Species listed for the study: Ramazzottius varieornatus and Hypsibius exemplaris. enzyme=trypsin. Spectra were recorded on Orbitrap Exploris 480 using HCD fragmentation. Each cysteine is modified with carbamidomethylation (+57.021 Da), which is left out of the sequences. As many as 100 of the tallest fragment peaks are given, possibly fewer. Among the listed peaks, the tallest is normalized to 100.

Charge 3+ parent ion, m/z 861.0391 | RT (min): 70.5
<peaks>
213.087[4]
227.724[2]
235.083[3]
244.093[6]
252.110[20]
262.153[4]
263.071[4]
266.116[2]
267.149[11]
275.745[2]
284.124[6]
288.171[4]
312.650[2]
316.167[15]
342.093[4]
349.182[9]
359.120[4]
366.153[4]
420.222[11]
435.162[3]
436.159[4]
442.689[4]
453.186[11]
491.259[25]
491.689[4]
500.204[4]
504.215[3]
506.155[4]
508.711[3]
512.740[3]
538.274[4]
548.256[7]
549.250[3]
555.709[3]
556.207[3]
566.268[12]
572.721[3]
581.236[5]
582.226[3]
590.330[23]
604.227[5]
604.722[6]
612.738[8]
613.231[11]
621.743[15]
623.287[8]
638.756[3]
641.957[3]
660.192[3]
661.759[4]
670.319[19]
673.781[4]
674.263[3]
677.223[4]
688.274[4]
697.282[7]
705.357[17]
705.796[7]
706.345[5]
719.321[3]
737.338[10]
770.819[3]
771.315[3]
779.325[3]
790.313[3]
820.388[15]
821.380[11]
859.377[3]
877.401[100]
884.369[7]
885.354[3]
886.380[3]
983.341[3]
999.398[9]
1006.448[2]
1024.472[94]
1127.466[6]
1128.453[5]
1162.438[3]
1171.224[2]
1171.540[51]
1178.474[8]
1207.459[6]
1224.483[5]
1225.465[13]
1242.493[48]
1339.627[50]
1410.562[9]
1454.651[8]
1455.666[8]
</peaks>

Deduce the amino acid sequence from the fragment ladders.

With a charge of 3+, the precursor at m/z 861.0391 amounts to 2580.095 Da as a neutral molecule.

The y ions, taken from the C-terminus, build up from water plus a proton (19.018):
y2 262.153: +243.135 = a gap that could be D + K, or R + S
y3 349.182: +87.029 = S
y4 420.222: +71.040 = A
y5 491.259: +71.037 = A
y6 590.330: +99.071 = V
y7 705.357: +115.027 = D
y8 820.388: +115.031 = D
y9 877.401: +57.013 = G
y10 1024.472: +147.071 = F
y11 1171.540: +147.068 = F
y13 1339.627: +168.087 = a gap that could be A + P
y14 1454.651: +115.024 = D
From the final y ion to the whole peptide (MH+): 1126.45 = a gap, left open

Take a proton (1.007) as the start and read the b series from the N-terminus:
b2 252.110: +251.103 = a gap that could be H + N
b3 366.153: +114.043 = N
b4 453.186: +87.033 = S
b5 566.268: +113.082 = L/I
b6 623.287: +57.019 = G
b7 737.338: +114.051 = N
b8 884.369: +147.031 = M(+15.99)
b9 999.398: +115.029 = D
b10 1127.466: +128.068 = Q
b11 1242.493: +115.027 = D

That gives [gap 251.103]NSLGNM[Oxidation]DQD[gap 168.087]FFGDDVAAS[gap 243.135]; these steps do not settle the rest. Read L as L or I.

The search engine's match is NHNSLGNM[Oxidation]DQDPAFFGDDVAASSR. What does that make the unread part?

251.103: NH, 251.102 by calculation
168.087: PA, 168.090 by calculation
243.135: SR, 243.133 by calculation
Whole peptide: calculated 2580.094 Da, measured 2580.095.

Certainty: secure
Assigned peaks:
213.087 → internal DP
235.083 → b_2-NH3
244.093 → internal DQ
252.110 → b_2
262.153 → y_2
263.071 → internal M[Oxidation]D
284.124 → internal DPA
316.167 → internal PAF
349.182 → y_3
359.120 → internal DQD
366.153 → b_3
420.222 → y_4
436.159 → b_4-NH3
442.689 → b_8^2
453.186 → b_4
491.259 → y_5
491.689 → b_9-NH3^2
500.204 → b_9^2
506.155 → internal M[Oxidation]DQD
512.740 → y_10^2
538.274 → a_5
548.256 → b_5-H2O
549.250 → b_5-NH3
555.709 → b_10-NH3^2
556.207 → b_10-NH3^2+i
566.268 → b_5
590.330 → y_6
612.738 → b_11-H2O^2
613.231 → b_11-NH3^2
621.743 → b_11^2
623.287 → b_6
661.759 → b_12-NH3^2
670.319 → y_13^2
697.282 → b_13-NH3^2
705.357 → y_7
705.796 → b_13^2
719.321 → b_7-H2O
737.338 → b_7
770.819 → b_14-NH3^2
771.315 → b_14-NH3^2+i
779.325 → b_14^2
820.388 → y_8
877.401 → y_9
884.369 → b_8
999.398 → b_9
1006.448 → y_10-H2O
1024.472 → y_10
1127.466 → b_10
1171.540 → y_11
1224.483 → b_11-H2O
1225.465 → b_11-NH3
1242.493 → b_11
1339.627 → y_13
1410.562 → b_13
1454.651 → y_14
1455.666 → y_14+i